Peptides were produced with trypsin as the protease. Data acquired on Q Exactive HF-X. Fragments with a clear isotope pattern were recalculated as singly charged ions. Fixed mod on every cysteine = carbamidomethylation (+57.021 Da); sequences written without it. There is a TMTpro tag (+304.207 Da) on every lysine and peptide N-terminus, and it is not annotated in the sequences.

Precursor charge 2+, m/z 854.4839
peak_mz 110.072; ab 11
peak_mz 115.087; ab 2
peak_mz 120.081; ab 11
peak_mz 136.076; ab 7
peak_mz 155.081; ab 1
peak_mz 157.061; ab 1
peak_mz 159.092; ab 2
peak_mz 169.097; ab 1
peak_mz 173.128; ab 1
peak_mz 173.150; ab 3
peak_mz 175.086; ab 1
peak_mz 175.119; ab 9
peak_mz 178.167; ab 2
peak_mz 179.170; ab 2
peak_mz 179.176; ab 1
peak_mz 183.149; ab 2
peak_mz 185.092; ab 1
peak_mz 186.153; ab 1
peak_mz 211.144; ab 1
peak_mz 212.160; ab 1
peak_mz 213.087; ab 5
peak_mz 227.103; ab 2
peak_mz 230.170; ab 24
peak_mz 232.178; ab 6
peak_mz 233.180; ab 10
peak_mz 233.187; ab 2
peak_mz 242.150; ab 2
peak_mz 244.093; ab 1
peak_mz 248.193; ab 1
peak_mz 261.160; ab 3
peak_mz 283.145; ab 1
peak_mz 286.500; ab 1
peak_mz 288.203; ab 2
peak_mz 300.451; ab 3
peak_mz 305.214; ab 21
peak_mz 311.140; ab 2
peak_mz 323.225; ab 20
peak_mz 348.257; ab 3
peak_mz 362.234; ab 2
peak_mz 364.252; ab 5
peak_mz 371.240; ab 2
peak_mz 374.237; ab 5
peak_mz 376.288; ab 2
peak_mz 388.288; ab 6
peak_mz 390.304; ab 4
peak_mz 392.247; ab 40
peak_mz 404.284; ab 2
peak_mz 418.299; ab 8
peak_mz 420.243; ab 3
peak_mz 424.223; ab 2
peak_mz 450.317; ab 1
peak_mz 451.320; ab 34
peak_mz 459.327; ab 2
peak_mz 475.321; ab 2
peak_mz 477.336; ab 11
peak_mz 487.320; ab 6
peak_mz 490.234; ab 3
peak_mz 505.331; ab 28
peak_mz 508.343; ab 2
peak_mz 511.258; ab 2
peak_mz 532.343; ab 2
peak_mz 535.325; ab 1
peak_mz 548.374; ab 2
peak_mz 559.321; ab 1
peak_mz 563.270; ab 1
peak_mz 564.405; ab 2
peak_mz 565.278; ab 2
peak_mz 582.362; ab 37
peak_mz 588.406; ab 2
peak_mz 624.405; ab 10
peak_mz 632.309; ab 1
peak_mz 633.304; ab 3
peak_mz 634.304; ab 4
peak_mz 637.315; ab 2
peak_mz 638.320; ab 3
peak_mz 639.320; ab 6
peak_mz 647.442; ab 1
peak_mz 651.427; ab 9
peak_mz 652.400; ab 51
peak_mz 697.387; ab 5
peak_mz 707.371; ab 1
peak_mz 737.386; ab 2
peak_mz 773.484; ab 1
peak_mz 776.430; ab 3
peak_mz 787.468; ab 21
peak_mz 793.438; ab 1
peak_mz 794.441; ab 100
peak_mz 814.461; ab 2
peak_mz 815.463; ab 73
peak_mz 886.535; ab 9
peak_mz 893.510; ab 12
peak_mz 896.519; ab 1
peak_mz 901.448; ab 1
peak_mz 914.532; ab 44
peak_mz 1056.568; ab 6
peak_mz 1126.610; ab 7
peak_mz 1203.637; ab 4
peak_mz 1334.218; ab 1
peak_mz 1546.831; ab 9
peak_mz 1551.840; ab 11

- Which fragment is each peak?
  imm F 120.081, imm Y 136.076, int. PD-CO 185.092, int. PD 213.087, int. IF 261.160, int. FY-CO 283.145, tag ion 305.214, int. FY 311.140, a1 364.252, b1 392.247, int. IFY 424.223, y1 451.320, a2 477.336, b2-H2O 487.320, b2 505.331, y2 582.362, a3 624.405, b3 652.400, y3 697.387, y4-H2O 776.430, a4 787.468, y4 794.441, b4 815.463, a5 886.535, y5 893.510, b5-H2O 896.519, b5 914.532, y6 1056.568, b7 1126.610, y7 1203.637

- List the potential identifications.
  * SIFYVPDMK (prob. 0.99)

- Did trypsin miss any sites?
  Count: 0.